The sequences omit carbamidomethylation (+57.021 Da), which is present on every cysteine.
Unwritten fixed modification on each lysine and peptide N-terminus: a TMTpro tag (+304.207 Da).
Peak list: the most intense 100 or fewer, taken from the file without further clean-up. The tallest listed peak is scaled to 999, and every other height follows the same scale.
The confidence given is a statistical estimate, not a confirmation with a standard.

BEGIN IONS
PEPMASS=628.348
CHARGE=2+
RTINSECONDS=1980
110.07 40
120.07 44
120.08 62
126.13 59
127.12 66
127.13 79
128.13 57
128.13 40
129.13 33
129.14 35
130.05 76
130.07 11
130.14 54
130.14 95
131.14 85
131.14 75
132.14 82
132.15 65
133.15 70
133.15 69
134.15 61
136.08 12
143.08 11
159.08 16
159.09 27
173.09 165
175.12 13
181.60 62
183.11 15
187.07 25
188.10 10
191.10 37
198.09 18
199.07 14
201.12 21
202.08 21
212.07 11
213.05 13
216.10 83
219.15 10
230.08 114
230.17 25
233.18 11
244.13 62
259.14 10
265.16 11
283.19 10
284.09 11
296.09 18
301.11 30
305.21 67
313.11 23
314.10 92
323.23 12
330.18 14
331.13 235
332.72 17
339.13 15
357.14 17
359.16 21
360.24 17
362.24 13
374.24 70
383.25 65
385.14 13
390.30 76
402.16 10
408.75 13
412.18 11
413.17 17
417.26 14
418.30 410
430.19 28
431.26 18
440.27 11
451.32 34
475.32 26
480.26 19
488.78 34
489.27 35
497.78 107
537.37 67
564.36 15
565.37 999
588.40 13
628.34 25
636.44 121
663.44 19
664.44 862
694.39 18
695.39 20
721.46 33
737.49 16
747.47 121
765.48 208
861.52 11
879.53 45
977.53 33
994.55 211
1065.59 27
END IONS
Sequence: LFVTNDAAT [99%]
Molecular formula: C50[13C]7H91N11[15N]2O18; Theoretical neutral mass: 1254.6781 Da; Bonds covered: 8 of 8; Residues whose order the peaks leave open: none
Marked peaks: 120.07: y1+, 120.08: imm F, 126.13: reporter, 127.12: reporter, 127.13: reporter, 128.13: reporter, 128.13: reporter, 129.13: reporter, 129.14: reporter, 130.14: reporter, 130.14: reporter, 131.14: reporter, 131.14: reporter, 132.14: reporter, 132.15: reporter, 133.15: reporter, 133.15: reporter, 134.15: reporter, 143.08: internal AA, 159.08: internal DA-CO, 173.09: y2-H2O+, 183.11: internal VT-H2O, 187.07: internal DA, 188.10: internal TN-CO, 191.10: y2+, 198.09: internal TN-H2O, 201.12: internal VT, 202.08: internal ND-CO, 216.10: internal TN, 230.08: internal ND, 244.13: y3-H2O+, 301.11: internal NDA, 305.21: intact tag, 313.11: internal TND-H2O, 331.13: internal TND, 359.16: y4-H2O+, 390.30: a1+, 402.16: internal TNDA, 418.30: b1+, 430.19: internal VTND, 537.37: a2+, 565.37: b2+, 628.34: precursor++, 636.44: a3+, 664.44: b3+, 737.49: a4+, 747.47: b4-H2O+, 765.48: b4+, 861.52: b5-H2O+, 879.53: b5+, 977.53: b6-NH3+, 994.55: b6+, 1065.59: b7+

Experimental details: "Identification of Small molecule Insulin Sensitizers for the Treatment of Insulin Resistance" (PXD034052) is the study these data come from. The sample under study is from Mus musculus. The sample: multiplex: pooled TMTpro-16plex channels of mixed experimental conditions. Proteins were cut into peptides with trypsin. Setup: Orbitrap Eclipse, HCD.